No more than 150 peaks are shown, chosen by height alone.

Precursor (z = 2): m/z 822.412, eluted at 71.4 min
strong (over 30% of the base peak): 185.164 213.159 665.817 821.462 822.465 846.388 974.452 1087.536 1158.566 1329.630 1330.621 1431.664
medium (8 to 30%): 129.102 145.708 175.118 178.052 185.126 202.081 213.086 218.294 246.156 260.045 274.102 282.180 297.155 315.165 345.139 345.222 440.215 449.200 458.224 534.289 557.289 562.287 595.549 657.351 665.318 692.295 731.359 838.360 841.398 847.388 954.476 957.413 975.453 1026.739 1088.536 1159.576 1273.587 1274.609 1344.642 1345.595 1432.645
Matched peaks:
  175.118 y1
  246.156 y2
  345.222 y3
  731.359 y6
  846.388 y7
  974.452 y8
  1087.536 y9
  1158.566 y10
  1273.587 y11
  1344.642 y12
  1431.664 y13
  213.159 b2
  557.289 b6
  957.413 y8-NH3
  282.180 b3-H2O
  185.164 a2
  185.126 AL internal
  274.102 SAD internal
  345.139 SADA internal
  847.388 y7 M+1
  975.453 y8 M+1
  1088.536 y9 M+1
  1159.576 y10 M+1
Shortlist:
1) VISADALQDQEEVAR - secure
Mods: none | Calculated mass: 1642.8162 Da | Intensity explained: 50% | Protein: Magnesium transporter MgtE (BATR1942_04375, A0ABM5LVN4) | Order not fixed by the main ion series: V1-I2, Q10-E12

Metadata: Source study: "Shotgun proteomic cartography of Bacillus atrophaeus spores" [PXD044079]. Material from Bacillus atrophaeus ATCC 9372 was analysed. Sample conditions: strain: ATCC 9372; material: spores; extract: SDS-PAGE single band, trypsin digest. Enzyme: trypsin. Instrument of acquisition: Q Exactive HF.